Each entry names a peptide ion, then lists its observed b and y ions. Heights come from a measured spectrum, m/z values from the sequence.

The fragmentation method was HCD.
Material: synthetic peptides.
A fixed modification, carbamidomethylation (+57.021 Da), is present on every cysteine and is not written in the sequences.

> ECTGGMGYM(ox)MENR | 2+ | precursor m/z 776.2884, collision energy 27
175.119 9 y1
289.162 16 y2
290.081 25 b2
391.128 9 b3
418.204 15 y3
524.206 5 y8²⁺
549.245 19 y4
581.228 3 y10²⁺
631.752 12 y11²⁺
636.212 4 b6
696.280 24 y5
711.767 4 y12²⁺
859.344 20 y6
916.365 100 y7
1047.406 21 y8
1104.427 22 y9
1161.449 38 y10
1262.496 38 y11

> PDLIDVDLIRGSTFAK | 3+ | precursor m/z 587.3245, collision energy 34
147.113 31 y1
183.113 2 y3²⁺
213.087 100 b2
218.150 23 y2
326.171 51 b3
365.218 7 y3
439.255 4 b4
440.256 1 y8²⁺
466.266 3 y4
496.798 19 y9²⁺
554.311 11 y10²⁺
603.846 34 y11²⁺
604.338 20 b11²⁺
610.320 6 y6
647.854 1 b12²⁺
653.350 2 b6
661.359 66 y12²⁺
717.901 54 y13²⁺
766.421 8 y7
768.377 2 b7
774.443 44 y14²⁺
831.957 49 y15²⁺
879.505 6 y8
992.589 9 y9
1107.616 16 y10
1206.684 7 y11
1207.668 5 b11
1321.711 19 y12
1434.795 2 y13

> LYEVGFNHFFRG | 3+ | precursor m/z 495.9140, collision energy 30
232.140 8 y2
277.155 35 b2
332.172 14 y5²⁺
379.209 24 y3
389.193 18 y6²⁺
406.197 9 b3
462.727 14 y7²⁺
491.238 100 y8²⁺
526.277 44 y4
540.772 94 y9²⁺
605.294 89 y10²⁺
663.336 31 y5
686.825 58 y11²⁺
777.379 28 y6
924.448 8 y7
981.469 42 y8
1080.537 11 y9
1209.580 1 y10

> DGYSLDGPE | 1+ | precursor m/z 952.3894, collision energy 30
173.056 3 b2
245.113 100 y2
302.135 49 y3
336.119 39 b3
417.162 22 y4
423.151 33 b4
530.246 12 y5
536.235 5 b5
617.278 7 y6
651.262 8 b6
708.284 5 b7

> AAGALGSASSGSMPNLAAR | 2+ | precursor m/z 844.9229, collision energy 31
143.081 4 b2
175.119 10 y1
200.103 35 b3
246.156 7 y2
271.140 44 b4
317.193 12 y3
384.224 13 b5
441.246 5 b6
528.278 7 b7
599.315 4 b8
641.373 51 y6
772.413 14 y7
859.445 11 y8
916.467 42 y9
1003.499 40 y10
1090.531 75 y11
1161.568 44 y12
1248.600 34 y13
1305.622 100 y14
1418.706 15 y15

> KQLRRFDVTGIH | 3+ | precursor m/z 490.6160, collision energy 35
156.077 100 y1
269.161 2 y2
326.182 1 y3
341.727 2 b5²⁺
427.230 2 y4
472.775 34 b7²⁺
522.309 1 b8²⁺
526.298 3 y5
572.833 2 b9²⁺
601.344 60 b10²⁺
657.886 26 b11²⁺

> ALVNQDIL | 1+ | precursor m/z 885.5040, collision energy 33
132.102 3 y1
185.128 100 b2
245.186 7 y2
284.197 48 b3
398.240 28 b4
488.271 9 y4
526.298 36 b5
641.325 63 b6
754.409 8 b7